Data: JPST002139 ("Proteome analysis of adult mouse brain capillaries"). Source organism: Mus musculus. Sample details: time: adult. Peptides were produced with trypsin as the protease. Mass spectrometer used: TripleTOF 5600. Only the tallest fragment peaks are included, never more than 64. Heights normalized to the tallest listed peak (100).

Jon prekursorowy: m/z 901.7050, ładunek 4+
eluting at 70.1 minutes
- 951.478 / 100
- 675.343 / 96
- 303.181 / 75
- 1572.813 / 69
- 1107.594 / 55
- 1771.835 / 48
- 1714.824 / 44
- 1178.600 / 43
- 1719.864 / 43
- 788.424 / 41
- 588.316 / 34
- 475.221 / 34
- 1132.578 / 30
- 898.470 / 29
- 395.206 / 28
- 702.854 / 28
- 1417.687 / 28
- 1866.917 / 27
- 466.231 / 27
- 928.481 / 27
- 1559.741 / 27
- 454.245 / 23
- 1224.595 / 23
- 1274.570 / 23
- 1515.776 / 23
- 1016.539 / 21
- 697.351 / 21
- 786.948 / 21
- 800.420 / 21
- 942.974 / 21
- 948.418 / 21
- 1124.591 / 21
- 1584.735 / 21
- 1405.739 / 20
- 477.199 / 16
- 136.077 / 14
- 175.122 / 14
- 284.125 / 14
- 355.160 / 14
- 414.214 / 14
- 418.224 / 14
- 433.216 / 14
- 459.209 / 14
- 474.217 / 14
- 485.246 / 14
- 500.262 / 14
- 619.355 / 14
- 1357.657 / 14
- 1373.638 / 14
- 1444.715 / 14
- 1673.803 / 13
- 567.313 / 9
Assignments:
- y8, 951.478
- y6, 675.343
- y2, 303.181
- y15, 1572.813
- y10, 1107.594
- b16, 1771.835
- b15, 1714.824
- y11, 1178.600
- y16, 1719.864
- y7, 788.424
- y5, 588.316
- y4, 475.221
- y13^2, 702.854
- b17-H2O, 1866.917
- PAPEA internal, 466.231
- b8, 928.481
- y28-H2O^2, 1515.776
- b14^2, 800.420
- b17^2, 942.974
- b10, 1124.591
- imm. Y, 136.077
- y1, 175.122
- PEAG internal, 355.160
Rank 1: VLEVDSERPVTC(+57.02)TLDGLFPAPEAGVYLSLGDQR [0.99]
PTMs: carbamidomethylation on C12
Molecular formula: C158H251N41O53S
Calculated monoisotopic mass: 3602.7927 Da
Bonds covered: 17 of 32
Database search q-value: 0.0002
Neutral mass: 3602.791 Da